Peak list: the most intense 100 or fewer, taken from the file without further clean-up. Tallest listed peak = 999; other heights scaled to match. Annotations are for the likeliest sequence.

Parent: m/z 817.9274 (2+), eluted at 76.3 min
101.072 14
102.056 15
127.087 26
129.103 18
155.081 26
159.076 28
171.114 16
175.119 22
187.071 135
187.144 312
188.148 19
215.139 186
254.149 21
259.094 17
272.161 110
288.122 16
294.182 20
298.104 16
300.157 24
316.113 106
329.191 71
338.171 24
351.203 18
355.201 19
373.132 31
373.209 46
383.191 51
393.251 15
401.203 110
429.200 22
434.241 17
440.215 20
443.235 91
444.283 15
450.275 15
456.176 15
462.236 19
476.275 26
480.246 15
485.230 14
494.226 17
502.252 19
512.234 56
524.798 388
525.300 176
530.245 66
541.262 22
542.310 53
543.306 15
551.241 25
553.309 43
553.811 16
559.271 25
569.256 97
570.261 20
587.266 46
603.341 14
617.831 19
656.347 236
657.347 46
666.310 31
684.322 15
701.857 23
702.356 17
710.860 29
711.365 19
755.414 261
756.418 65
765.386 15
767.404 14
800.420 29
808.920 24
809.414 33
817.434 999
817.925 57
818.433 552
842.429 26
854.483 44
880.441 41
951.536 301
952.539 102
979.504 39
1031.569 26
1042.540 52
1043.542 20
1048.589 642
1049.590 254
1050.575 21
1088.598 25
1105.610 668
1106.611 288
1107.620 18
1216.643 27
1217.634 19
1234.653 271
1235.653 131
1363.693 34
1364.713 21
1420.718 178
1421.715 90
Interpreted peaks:
| m/z | ion |
|---|---|
| 102.056 | imm E |
| 127.087 | internal-GP-CO |
| 155.081 | internal-GP |
| 159.076 | internal-GE-CO |
| 171.114 | internal-LG |
| 175.119 | y1 |
| 187.071 | internal-GE |
| 187.144 | a2 |
| 188.148 | a2 13C |
| 215.139 | b2 |
| 254.149 | b3-H2O |
| 259.094 | internal-EE |
| 272.161 | b3 |
| 294.182 | internal-PPV |
| 298.104 | internal-GEE-H2O |
| 300.157 | internal-LGE |
| 316.113 | internal-GEE |
| 329.191 | y3 |
| 351.203 | internal-GPPV |
| 373.132 | internal-GEEG |
| 373.209 | a4 |
| 383.191 | b4-H2O |
| 393.251 | internal-PPVV |
| 401.203 | b4 |
| 429.200 | internal-LGEE |
| 443.235 | y4 |
| 476.275 | y9²⁺ |
| 502.252 | a5 |
| 512.234 | b5-H2O |
| 524.798 | y10²⁺ |
| 525.300 | y10²⁺ 13C |
| 530.245 | b5 |
| 542.310 | y5 |
| 553.309 | y11²⁺ |
| 553.811 | y11²⁺ 13C |
| 559.271 | a6 |
| 569.256 | b6-H2O |
| 570.261 | b6-H2O 13C |
| 587.266 | b6 |
| 617.831 | y12²⁺ |
| 656.347 | y6 |
| 657.347 | y6 13C |
| 666.310 | b7-H2O |
| 684.322 | b7 |
| 701.857 | y14-H2O²⁺ |
| 702.356 | y14-H2O²⁺ 13C |
| 710.860 | y14²⁺ |
| 711.365 | y14²⁺ 13C |
| 755.414 | y7 |
| 756.418 | y7 13C |
| 767.404 | y15²⁺ |
| 808.920 | precursor-H2O²⁺ |
| 809.414 | precursor-NH3²⁺ |
| 817.925 | precursor²⁺ |
| 854.483 | y8 |
| 880.441 | b9 |
| 951.536 | y9 |
| 952.539 | y9 13C |
| 979.504 | b10 |
| 1031.569 | y10-NH3 |
| 1048.589 | y10 |
| 1049.590 | y10 13C |
| 1105.610 | y11 |
| 1106.611 | y11 13C |
| 1107.620 | y11 13C2 |
| 1216.643 | y12-H2O |
| 1234.653 | y12 |
| 1235.653 | y12 13C |
| 1363.693 | b14 |
| 1420.718 | y14 |
| 1421.715 | y14 13C |
Leading candidate: TLGEEGPPVVNVNGPR (confident)
PTMs: none; Formula: C70H115N21O24; Calculated mass: 1633.8424 Da; Precursor mass error: -1.3 ppm; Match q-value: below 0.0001

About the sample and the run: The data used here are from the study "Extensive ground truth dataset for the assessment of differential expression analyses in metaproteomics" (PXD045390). Protein digestion was performed with trypsin. Instrument used: Orbitrap Exploris 480. Fragmentation used: HCD.